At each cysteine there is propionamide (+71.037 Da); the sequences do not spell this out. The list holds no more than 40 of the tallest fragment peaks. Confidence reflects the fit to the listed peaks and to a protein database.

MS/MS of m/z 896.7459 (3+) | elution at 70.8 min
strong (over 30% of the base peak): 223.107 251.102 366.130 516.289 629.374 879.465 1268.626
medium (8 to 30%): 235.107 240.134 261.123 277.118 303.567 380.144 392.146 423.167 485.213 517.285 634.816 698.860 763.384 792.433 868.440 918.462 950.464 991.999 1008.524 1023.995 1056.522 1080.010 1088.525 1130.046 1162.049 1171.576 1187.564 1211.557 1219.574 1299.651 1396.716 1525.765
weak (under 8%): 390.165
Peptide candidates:
1. SYDFEFM(ox)QVEKPYESYIGANVR (near certain, 99%)
Mods: oxidation on M7 | Error: -2.0 ppm | Cleavages seen: 14 of 21 | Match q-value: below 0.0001 | From protein: Vacuolar protein sorting-associated protein 26A (VPS26A, Q0VD53) | Location: 106-127 | Organism: Bos taurus | Neutral mass: 2687.216 Da
Peak labels:
- y5, 516.289
- y6, 629.374
- y7, 792.433
- y8, 879.465
- y9, 1008.524
- y10, 1171.576
- y11, 1268.626
- y11^2, 634.816
- y12, 1396.716
- y12^2, 698.860
- y13, 1525.765
- y13^2, 763.384
- y16^2, 950.464
- y17^2, 1023.995
- y18^2, 1088.525
- y19^2, 1162.049
- y20^2, 1219.574
- b2, 251.102
- b3, 366.130
- y15-17^2, 868.440
- y16-64^2, 918.462
- y17-64^2, 991.999
- y18-64^2, 1056.522
- y18-17^2, 1080.010
- y20-64^2, 1187.564
- a2, 223.107
- int. PY, 261.123
- int. FE, 277.118
- int. YES, 380.144
- int. PYE, 390.165
- int. DFE, 392.146
- int. FM(ox)Q, 423.167

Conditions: The sample under study is from Bos taurus. The sample: strain: German Holstein; material: kidney cortex and medulla; medium: total mixed ration, 15% crude protein. The sample was digested using trypsin. Spectra were acquired on Q Exactive HF.